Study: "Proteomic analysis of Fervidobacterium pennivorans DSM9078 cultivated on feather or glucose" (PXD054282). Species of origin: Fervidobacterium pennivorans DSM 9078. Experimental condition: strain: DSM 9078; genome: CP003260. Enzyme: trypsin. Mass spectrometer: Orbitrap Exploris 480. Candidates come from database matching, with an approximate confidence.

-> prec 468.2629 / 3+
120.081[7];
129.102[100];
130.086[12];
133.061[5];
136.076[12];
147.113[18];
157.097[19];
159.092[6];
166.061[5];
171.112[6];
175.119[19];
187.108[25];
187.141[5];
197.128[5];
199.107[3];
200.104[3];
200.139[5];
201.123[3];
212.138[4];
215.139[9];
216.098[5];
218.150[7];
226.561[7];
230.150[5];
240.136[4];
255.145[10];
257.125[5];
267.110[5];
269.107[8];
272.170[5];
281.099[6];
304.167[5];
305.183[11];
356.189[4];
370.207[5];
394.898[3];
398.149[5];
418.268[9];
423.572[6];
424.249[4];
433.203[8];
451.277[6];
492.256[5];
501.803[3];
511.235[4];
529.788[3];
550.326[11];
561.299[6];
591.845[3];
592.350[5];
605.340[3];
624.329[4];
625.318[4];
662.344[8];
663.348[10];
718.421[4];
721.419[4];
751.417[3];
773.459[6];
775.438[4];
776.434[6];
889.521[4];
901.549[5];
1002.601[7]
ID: GVM[Oxidation]PTKQNILSAK (0.99)
Precursor mass error: +1.3 ppm; Matched intensity: 47%; Bond coverage: 9 of 12; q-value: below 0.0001; Organism: Fervidobacterium pennivorans; Observed mass: 1401.767 Da; Termini: one end was not made by the enzyme; Residues the ladder does not order: G1-V2, Q7-I9
Peak identities:
147.113: y1
218.150: y2
305.183: y3
418.268: y4
773.459: y7
901.549: y8
451.277: y8++
1002.601: y9
501.803: y9++
550.326: y10++
157.097: b2
130.086: y1-NH3
200.139: y2-H2O
201.123: y2-NH3
240.136: b3-CH4SO
129.102: a2
171.112: int PT-CO
199.107: int PT
212.138: int TK-H2O
230.150: int TK